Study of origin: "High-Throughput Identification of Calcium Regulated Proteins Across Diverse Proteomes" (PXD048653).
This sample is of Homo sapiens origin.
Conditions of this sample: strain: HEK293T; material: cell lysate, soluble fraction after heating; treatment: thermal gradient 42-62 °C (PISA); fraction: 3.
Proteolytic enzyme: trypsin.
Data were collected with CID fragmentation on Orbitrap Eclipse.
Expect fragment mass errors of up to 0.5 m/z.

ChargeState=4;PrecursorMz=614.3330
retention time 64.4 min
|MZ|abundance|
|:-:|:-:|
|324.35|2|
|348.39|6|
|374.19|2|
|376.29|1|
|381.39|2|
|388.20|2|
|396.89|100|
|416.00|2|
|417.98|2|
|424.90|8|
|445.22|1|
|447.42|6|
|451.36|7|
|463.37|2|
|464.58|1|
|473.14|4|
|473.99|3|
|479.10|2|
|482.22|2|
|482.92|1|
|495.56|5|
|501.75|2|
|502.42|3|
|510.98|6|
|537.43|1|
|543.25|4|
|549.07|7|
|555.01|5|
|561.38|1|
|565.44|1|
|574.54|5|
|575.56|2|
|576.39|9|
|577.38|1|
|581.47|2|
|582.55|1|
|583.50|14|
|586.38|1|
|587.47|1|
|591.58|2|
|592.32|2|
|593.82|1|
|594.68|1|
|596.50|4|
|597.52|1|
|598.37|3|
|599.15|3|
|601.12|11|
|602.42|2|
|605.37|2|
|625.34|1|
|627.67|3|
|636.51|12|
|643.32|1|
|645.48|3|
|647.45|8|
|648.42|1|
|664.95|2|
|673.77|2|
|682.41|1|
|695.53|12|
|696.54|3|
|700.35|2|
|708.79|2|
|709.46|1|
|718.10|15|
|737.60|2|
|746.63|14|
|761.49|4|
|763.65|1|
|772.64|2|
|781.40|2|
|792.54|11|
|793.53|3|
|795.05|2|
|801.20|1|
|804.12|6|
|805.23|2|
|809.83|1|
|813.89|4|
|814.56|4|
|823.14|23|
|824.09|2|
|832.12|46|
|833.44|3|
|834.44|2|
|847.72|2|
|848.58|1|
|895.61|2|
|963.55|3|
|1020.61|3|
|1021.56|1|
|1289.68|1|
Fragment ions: y1 at 451.36, y2 at 598.37, y3 at 695.53, y4 at 792.54, y4²⁺ at 396.89, y5²⁺ at 447.42, y7²⁺ at 555.01, y8²⁺ at 583.50, y11²⁺ at 718.10, y12²⁺ at 746.63, y13²⁺ at 804.12, y14²⁺ at 847.72, b3 at 576.39, b4 at 647.45, b5 at 761.49, b6²⁺ at 424.90, b7 at 963.55, b8 at 1020.61, b11²⁺ at 645.48, b15²⁺ at 832.12, b10-H2O²⁺ at 601.12, b11-H2O²⁺ at 636.51, b15-H2O²⁺ at 823.14, b3 M+1 at 577.38, b4 M+1 at 648.42, y3 M+1 at 696.54, y4 M+1 at 793.53
Matches:
#1 (+304.21)-ASIANSDGPTAGSQTPPFK(+304.21) (high)
Mods: a TMTpro tag on the N-terminus and a TMTpro tag on K19 | Chemical formula: C95[13C]14H174N24[15N]4O35 | Calculated mass: 2453.3047 Da | Mass error: -0.8 ppm | Intensity explained: 70% | Cleavages seen: 13 of 18 | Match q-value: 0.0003 | Species: Homo sapiens | Precursor neutral mass: 2453.303 Da